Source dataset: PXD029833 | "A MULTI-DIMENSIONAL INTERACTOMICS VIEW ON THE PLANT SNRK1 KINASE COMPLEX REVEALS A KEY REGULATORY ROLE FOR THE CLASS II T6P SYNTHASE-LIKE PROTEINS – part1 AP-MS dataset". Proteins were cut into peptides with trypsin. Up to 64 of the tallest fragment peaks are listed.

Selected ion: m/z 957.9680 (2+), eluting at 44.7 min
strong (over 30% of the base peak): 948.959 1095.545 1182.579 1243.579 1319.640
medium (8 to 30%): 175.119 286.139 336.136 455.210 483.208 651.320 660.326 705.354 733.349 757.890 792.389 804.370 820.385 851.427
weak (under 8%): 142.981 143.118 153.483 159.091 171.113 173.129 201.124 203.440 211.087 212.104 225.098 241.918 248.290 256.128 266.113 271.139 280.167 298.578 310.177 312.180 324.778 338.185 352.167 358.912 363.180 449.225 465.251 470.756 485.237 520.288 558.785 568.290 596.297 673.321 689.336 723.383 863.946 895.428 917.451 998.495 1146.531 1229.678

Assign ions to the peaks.
y1 +R at 175.119, y2 +Y at 338.185, y7 at 851.427, y8 +F at 998.495, y9 +P at 1095.545, y10 +S at 1182.579, y11 +H at 1319.640, y11(2+) at 660.326, y14(2+) +FFL at 863.946, b3 +MGF at 336.136, b4 +F at 483.208, b5 +L at 596.297, b6 +H at 733.349, b7 +S at 820.385, b8 +P at 917.451, y11-18(2+) at 651.320, a4 at 455.210, a6 at 705.354, a7 at 792.389, parent-18(2+) at 948.959, int. HS at 225.098, int. GFF at 352.167, int. GFFL at 465.251

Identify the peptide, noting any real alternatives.
MGFFLHSPFPSSEIYR (0.99)

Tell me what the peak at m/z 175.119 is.
m/z 175.119 is labelled y1, which refers to the last residue (R), charge 1+.

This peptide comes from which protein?
Probable alpha,alpha-trehalose-phosphate synthase [UDP-forming] 7 (TPS7, Q9LMI0), residues 223 to 238.

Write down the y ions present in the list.
y1, y2, y7, y8, y9, y10, y11 and y14.